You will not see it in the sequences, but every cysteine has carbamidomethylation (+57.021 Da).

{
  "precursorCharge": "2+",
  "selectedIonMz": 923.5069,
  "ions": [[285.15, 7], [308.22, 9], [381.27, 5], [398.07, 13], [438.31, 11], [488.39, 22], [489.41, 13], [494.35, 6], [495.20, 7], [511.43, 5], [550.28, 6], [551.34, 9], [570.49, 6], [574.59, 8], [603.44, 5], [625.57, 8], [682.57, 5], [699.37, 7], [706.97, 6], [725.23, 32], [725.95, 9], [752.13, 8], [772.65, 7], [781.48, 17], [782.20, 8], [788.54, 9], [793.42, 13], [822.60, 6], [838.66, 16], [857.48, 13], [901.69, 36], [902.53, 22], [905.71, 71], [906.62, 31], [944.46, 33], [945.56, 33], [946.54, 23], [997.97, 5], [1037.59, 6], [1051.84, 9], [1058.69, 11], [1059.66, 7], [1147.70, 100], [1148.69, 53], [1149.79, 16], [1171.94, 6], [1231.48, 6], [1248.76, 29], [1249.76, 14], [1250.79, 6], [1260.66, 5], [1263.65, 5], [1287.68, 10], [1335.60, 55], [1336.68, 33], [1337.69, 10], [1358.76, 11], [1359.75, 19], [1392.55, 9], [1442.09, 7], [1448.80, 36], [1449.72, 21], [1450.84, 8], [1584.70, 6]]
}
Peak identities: 488.39 y(4); 603.44 y(5) +D; 793.42 y(6) +W(kyn); 1147.70 y(9) +PEK; 574.59 y(9) 2+; 1248.76 y(10) +T; 1335.60 y(11) +S; 1448.80 y(12) +I; 725.23 y(12) 2+; 781.48 y(13) 2+ +I; 285.15 b(3) +GNI; 398.07 b(4) +I; 511.43 b(5) +I; 699.37 b(7) +ST; 1358.76 b(12); 1584.70 b(14) +IL; 772.65 y(13)-H2O 2+; 381.27 b(4)-NH3; 494.35 b(5)-NH3; 682.57 b(7)-NH3; 570.49 a(6); 1148.69 y(9) isotope; 1249.76 y(10) isotope; 1336.68 y(11) isotope; 1449.72 y(12) isotope
Candidate sequences:
  GNIIISTPEKW(kyn)DILSR	90%
Modified residues: oxidation to kynurenine on W11
Molecular formula: C82H136N22O26
Theoretical neutral mass: 1844.9996 Da
Intensity explained: 49%
Bond coverage: 9 of 15
Organism: Homo sapiens
Measured neutral mass: 1844.999 Da
Order not fixed by the main ion series: G1-I3, P8-K10, S15-R16

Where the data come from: Taxon: Homo sapiens. Conditions of this sample: strain: MCF-7; material: cells; extract: immunoprecipitate, in-gel trypsin digest. Enzyme: trypsin. Fragment masses are of low resolution, good to about 0.5 m/z.